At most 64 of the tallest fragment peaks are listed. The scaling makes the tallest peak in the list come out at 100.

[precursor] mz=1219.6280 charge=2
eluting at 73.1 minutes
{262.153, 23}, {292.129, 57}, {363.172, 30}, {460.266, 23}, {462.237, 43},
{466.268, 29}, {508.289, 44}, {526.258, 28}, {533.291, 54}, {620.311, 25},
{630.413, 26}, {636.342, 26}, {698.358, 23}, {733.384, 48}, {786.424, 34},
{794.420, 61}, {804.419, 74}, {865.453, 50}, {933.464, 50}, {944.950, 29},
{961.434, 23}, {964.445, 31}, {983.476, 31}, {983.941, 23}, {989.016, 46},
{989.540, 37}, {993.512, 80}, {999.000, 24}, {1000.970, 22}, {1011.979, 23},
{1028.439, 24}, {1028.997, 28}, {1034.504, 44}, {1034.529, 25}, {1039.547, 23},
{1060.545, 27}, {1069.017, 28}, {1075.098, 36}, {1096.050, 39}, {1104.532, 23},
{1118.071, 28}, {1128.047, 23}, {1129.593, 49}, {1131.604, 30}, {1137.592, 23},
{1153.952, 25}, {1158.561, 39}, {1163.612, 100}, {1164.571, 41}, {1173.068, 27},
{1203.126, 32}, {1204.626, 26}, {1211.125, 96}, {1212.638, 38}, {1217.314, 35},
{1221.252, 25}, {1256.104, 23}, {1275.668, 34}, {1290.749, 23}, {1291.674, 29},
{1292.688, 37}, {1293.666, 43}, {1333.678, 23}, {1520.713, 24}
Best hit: (cam)-SFAVGTLAETIQGLGAASAQFVSR
Match confidence: 0.40
Neutral mass: 2437.241 Da
Peaks accounted for:
{262.153, 23} = y2, {292.129, 57} = b2, {363.172, 30} = b3, {460.266, 23} = unassigned, {462.237, 43} = b4,
{466.268, 29} = unassigned, {508.289, 44} = y4, {526.258, 28} = unassigned, {533.291, 54} = unassigned, {620.311, 25} = b6,
{630.413, 26} = unassigned, {636.342, 26} = y5, {698.358, 23} = unassigned, {733.384, 48} = b7, {786.424, 34} = b8-H2O,
{794.420, 61} = y7, {804.419, 74} = b8, {865.453, 50} = y8, {933.464, 50} = b9, {944.950, 29} = unassigned,
{961.434, 23} = unassigned, {964.445, 31} = unassigned, {983.476, 31} = unassigned, {983.941, 23} = unassigned, {989.016, 46} = y20++,
{989.540, 37} = unassigned, {993.512, 80} = y10, {999.000, 24} = unassigned, {1000.970, 22} = unassigned, {1011.979, 23} = unassigned,
{1028.439, 24} = unassigned, {1028.997, 28} = unassigned, {1034.504, 44} = b10, {1034.529, 25} = unassigned, {1039.547, 23} = unassigned,
{1060.545, 27} = unassigned, {1069.017, 28} = unassigned, {1075.098, 36} = unassigned, {1096.050, 39} = unassigned, {1104.532, 23} = unassigned,
{1118.071, 28} = unassigned, {1128.047, 23} = unassigned, {1129.593, 49} = b11-H2O, {1131.604, 30} = unassigned, {1137.592, 23} = unassigned,
{1153.952, 25} = unassigned, {1158.561, 39} = unassigned, {1163.612, 100} = y12, {1164.571, 41} = unassigned, {1173.068, 27} = unassigned,
{1203.126, 32} = unassigned, {1204.626, 26} = unassigned, {1211.125, 96} = precursor-NH3++, {1212.638, 38} = unassigned, {1217.314, 35} = unassigned,
{1221.252, 25} = unassigned, {1256.104, 23} = unassigned, {1275.668, 34} = b12, {1290.749, 23} = unassigned, {1291.674, 29} = y13,
{1292.688, 37} = y13 isotope, {1293.666, 43} = unassigned, {1333.678, 23} = unassigned, {1520.713, 24} = unassigned

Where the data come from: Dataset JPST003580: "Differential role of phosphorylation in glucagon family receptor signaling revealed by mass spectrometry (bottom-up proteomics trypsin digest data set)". The sample material stems from Homo sapiens. The study asks which C-terminal tail residues of glucagon-family class B1 GPCRs (GCGR, GIPR, GLP-1R) become phosphorylated after agonist stimulation. In this bottom-up dataset, HEK293-derived cells transiently expressing FLAG-tagged GCGR or GIPR were stimulated for 10 min with 1 µM native peptide agonist or DMSO vehicle. In a further GCGR experiment, cells were treated with a biotinylated agonist or antagonist and the receptor was enriched on streptavidin. Receptors were immunoprecipitated or enriched and digested with trypsin for phosphopeptide quantification. Proteolysis was carried out with trypsin.